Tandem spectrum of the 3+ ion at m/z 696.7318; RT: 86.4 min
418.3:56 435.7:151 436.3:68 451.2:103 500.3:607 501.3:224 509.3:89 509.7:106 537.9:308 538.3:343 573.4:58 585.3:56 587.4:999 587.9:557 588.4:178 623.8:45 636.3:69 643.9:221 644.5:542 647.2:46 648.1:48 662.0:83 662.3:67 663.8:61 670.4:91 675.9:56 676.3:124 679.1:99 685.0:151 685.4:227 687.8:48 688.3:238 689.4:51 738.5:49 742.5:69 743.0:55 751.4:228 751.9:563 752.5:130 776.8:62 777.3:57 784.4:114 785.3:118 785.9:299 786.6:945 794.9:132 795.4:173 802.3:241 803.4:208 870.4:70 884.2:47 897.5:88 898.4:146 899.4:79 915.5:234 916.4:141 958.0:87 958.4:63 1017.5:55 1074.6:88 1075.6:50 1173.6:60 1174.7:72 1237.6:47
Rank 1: (+304.21)-IIGPNAFGVINTSPEVR [firm]
Modified residues: a TMTpro tag on the N-terminus
Formula: C88[13C]7H155N23[15N]2O27
Matched intensity: 45%
Bond coverage: 11 of 16
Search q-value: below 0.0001
Source protein: Acyl-CoA synthetase (NDP forming) (KY5_5978, A0A291QHK5)
Position in protein: 337-353
Taxon: Streptomyces formicae
Identified fragments: 418.3 b1 | 500.3 y4 | 501.3 y4 iso1 | 537.9 b8++ | 587.4 y5 or b9++ | 643.9 b10++ | 685.4 b4 | 688.3 y6 | 689.4 y6 iso1 | 751.9 b12++ | 784.4 y7-H2O | 785.3 y7-NH3 | 795.4 b13++ | 802.3 y7 | 870.4 b6 | 915.5 y8 | 916.4 y8 iso1 | 958.0 b16++ | 1017.5 b7 | 1074.6 b8 | 1075.6 b8 iso1 | 1173.6 b9

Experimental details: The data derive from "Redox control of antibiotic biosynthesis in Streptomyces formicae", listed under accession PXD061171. Organism: Streptomyces formicae. Sample details: material: whole-cell biomass; medium: SFM agar; time: 5 days growth. Proteins were digested with trypsin. Precursors were fragmented using CID; instrument: Orbitrap Eclipse. Expect fragment mass errors of up to 0.5 m/z.